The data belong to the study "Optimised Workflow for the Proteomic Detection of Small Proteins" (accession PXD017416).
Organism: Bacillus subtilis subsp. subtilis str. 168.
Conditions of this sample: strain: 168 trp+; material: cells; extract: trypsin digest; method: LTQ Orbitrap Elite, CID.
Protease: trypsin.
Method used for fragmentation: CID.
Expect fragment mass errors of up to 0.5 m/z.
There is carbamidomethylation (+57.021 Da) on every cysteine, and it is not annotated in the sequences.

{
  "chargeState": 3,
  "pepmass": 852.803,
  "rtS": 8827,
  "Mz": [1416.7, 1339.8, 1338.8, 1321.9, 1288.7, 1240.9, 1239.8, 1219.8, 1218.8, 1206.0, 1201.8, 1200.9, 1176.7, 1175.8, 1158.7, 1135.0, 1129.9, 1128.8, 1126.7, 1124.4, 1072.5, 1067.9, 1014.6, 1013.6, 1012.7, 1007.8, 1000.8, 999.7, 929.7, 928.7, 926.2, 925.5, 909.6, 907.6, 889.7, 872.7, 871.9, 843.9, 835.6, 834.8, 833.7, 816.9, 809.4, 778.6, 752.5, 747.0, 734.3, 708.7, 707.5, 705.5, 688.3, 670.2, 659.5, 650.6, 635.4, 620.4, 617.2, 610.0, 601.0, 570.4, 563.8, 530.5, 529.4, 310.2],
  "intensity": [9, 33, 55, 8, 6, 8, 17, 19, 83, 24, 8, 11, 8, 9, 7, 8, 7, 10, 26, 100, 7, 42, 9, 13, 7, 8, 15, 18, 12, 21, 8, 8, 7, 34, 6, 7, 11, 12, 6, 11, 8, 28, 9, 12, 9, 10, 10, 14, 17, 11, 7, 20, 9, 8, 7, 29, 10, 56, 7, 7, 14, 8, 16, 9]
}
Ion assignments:
y2: 310.2
b12^2+: 563.8
y11^2+: 610.0
b13^2+: 620.4
y5 or y12-18^2+: 650.6
y12^2+: 659.5
b14^2+: 670.2
y6: 707.5
y7: 778.6
y8: 907.6
b19^2+: 925.5
y19^2+: 1007.8
b11: 1013.6
b11 isotope: 1014.6
b22^2+: 1067.9
b23^2+: 1124.4
b12: 1126.7
b24^2+: 1206.0
y11: 1218.8
y11 isotope: 1219.8
b13: 1239.8
b13 isotope: 1240.9
b14-17: 1321.9
b14: 1338.8
b14 isotope: 1339.8
Possible sequences: {"ISGDVAGNADILLVPTIEAGNILYK": "90%"}
Formula: C115H190N28O37 | Calculated mass: 2555.3847 Da | Explained intensity: 63% | Cleavages seen: 11 of 24 | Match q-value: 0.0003 | Organism: Bacillus subtilis | Order not fixed by the main ion series: I1-A6, G7-I11, P15-I17, G20-I22